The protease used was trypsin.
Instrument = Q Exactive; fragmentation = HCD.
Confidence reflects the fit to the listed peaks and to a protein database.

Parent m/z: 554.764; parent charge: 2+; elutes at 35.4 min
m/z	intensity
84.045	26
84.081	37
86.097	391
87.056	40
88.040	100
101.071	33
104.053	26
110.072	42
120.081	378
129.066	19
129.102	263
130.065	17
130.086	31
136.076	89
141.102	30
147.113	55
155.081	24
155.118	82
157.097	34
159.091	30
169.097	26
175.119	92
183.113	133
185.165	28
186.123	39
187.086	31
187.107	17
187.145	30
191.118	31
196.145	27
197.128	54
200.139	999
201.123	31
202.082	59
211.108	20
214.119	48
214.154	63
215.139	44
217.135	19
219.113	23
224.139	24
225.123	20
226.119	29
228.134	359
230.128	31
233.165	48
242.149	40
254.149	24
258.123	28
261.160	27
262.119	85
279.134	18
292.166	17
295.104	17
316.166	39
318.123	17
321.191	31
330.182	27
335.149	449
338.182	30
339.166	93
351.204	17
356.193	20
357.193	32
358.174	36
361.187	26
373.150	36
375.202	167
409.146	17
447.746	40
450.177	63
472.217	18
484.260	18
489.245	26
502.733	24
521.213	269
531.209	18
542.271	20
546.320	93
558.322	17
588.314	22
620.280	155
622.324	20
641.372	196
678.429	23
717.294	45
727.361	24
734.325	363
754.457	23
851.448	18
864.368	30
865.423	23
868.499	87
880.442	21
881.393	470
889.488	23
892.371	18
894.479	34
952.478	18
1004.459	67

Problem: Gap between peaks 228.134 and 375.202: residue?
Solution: The peaks are 147.068 apart, matching phenylalanine (F) with residue mass 147.068.

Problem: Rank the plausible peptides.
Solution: NLFNVADC[Carbamidomethyl]R, probability 99%

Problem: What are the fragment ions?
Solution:
m/z 86.097: Imm-L/I
m/z 87.056: a1
m/z 88.040: Imm-D
m/z 120.081: Imm-F
m/z 175.119: y1
m/z 186.123: int. NV-CO
m/z 200.139: a2
m/z 211.108: b2-NH3
m/z 214.119: int. NV
m/z 228.134: b2
m/z 233.165: int. LF-CO
m/z 261.160: int. LF
m/z 262.119: int. FN
m/z 318.123: y2-NH3
m/z 335.149: y2
m/z 357.193: b3-H2O
m/z 358.174: b3-NH3
m/z 361.187: int. FNV
m/z 375.202: b3
m/z 450.177: y3
m/z 472.217: b4-NH3
m/z 489.245: b4
m/z 521.213: y4
m/z 588.314: b5
m/z 620.280: y5
m/z 717.294: y6-NH3
m/z 734.325: y6
m/z 864.368: y7-NH3
m/z 881.393: y7

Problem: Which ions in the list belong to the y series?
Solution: y1, y2, y3, y4, y5, y6 and y7.

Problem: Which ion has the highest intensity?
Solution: m/z 200.139: a2, the first 2 residues (NL), charge 1+, minus CO.

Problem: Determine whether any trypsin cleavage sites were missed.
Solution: Missed cleavages: none.